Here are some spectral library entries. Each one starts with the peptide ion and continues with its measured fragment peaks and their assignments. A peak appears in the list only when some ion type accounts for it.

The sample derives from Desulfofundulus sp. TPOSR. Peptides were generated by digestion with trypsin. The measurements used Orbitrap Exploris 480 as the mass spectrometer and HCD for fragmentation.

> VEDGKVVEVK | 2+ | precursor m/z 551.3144
[102.056] 16 [immonium E]
[129.103] 100 [y1-H2O]
[130.087] 29 [y1-NH3]
[147.114] 50 [y1]
[201.125] 66 [a2]
[229.120] 34 [b2]
[246.182] 48 [y2]
[357.215] 12 [y3-H2O]
[379.742] 14 [y7++]
[437.258] 36 [y8++]
[474.295] 16 [y4]
[492.774] 41 [y9-H2O++]
[493.268] 25 [y9-NH3++]
[501.780] 44 [y9++]
[529.266] 13 [b5]
[573.360] 19 [y5]
[628.332] 38 [b6]
[727.402] 28 [b7]
[856.446] 34 [b8]
[873.514] 91 [y8]
[955.513] 13 [b9]
[1002.556] 34 [y9]
Match confidence: 0.99

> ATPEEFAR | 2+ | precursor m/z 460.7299
[102.055] 7 [immonium E]
[120.081] 3 [immonium F]
[145.098] 22 [a2]
[155.083] 6 [b2-H2O]
[173.093] 26 [b2]
[175.120] 9 [y1]
[181.099] 2 [internal TP-H2O]
[199.109] 15 [internal TP]
[209.094] 3 [internal PE-H2O]
[227.104] 14 [internal PE]
[246.158] 2 [y2]
[356.146] 3 [internal PEE]
[365.679] 5 [y6-H2O++]
[374.687] 100 [y6++]
[393.228] 8 [y3]
[425.210] 2 [y7++]
[451.723] 3 [parent-H2O++]
[504.259] 2 [y4-H2O]
[522.270] 35 [y4]
[633.304] 3 [y5-H2O]
[651.312] 47 [y5]
[731.346] 2 [y6-NH3]
[748.366] 69 [y6]
Match confidence: 0.99

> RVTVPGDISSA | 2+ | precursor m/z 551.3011
[112.087] 8 [immonium R-NH3]
[177.088] 27 [y2]
[264.120] 9 [y3]
[270.111] 18 [internal PGD]
[357.222] 5 [b3]
[428.301] 11 [a4]
[456.295] 46 [b4]
[463.263] 7 [b9++]
[725.398] 100 [b7]
[838.486] 21 [b8]
[897.513] 8 [a9]
[907.504] 11 [b9-H2O]
[925.512] 16 [b9]
Match confidence: 0.99

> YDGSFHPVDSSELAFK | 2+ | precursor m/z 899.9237
[102.056] 10 [immonium E]
[110.072] 39 [immonium H]
[120.082] 39 [immonium F]
[129.103] 58 [y1-H2O]
[130.087] 23 [y1-NH3]
[136.076] 30 [immonium Y]
[147.113] 23 [y1]
[235.122] 11 [internal HP]
[294.184] 31 [y2]
[365.219] 24 [y3]
[615.315] 14 [y11++]
[679.288] 39 [a6]
[707.284] 69 [b6]
[760.879] 12 [y14++]
[781.411] 28 [y7]
[890.912] 13 [parent-H2O++]
[1018.430] 11 [b9]
[1092.567] 100 [y10]
[1229.625] 14 [y11]
[1321.538] 27 [b12]
[1505.666] 17 [b14]
Match confidence: 0.99

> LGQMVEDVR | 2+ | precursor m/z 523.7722
[101.072] 48 [immonium Q]
[102.056] 7 [immonium E]
[143.118] 9 [a2]
[158.093] 4 [y1-NH3]
[171.114] 17 [b2]
[175.120] 21 [y1]
[186.089] 20 [internal GQ]
[271.178] 6 [a3]
[274.189] 94 [y2]
[299.173] 50 [b3]
[309.168] 3 [y5++]
[317.130] 7 [internal GQM]
[389.216] 16 [y3]
[429.712] 26 [y7-H2O++]
[500.252] 4 [y4-H2O]
[518.260] 56 [y4]
[617.329] 83 [y5]
[748.371] 100 [y6]
[859.406] 10 [y7-NH3]
[876.429] 18 [y7]
[916.421] 17 [y8-NH3]
[933.452] 81 [y8]
Match confidence: 0.99